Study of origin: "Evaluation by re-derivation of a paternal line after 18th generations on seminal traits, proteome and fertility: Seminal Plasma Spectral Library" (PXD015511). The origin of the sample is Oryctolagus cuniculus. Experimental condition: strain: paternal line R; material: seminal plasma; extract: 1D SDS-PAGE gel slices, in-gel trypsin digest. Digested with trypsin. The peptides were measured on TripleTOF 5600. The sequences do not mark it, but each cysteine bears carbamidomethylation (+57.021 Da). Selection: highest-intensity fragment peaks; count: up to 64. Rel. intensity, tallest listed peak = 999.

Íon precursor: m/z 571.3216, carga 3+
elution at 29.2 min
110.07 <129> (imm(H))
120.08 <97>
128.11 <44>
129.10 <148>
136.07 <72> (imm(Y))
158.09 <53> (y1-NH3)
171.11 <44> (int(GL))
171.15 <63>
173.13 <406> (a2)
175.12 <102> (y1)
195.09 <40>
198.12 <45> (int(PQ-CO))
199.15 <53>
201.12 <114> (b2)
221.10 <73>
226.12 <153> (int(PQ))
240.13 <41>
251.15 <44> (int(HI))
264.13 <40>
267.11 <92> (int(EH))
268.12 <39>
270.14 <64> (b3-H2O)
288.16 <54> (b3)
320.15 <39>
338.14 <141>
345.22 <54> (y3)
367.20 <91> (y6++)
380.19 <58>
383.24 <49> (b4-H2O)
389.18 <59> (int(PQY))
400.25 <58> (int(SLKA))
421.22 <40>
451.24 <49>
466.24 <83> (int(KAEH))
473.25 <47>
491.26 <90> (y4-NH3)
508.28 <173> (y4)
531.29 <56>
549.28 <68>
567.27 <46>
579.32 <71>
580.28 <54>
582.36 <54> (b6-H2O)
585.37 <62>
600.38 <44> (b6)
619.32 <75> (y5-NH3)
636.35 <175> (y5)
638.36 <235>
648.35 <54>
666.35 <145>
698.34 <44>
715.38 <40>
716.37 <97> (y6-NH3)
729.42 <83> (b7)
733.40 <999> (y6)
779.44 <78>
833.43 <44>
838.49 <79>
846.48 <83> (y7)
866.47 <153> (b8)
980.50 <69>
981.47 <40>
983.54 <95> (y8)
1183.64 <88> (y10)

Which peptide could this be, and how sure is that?
- SISLKAEHIPQYGLR (near certain)

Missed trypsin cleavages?
1 missed: after K5.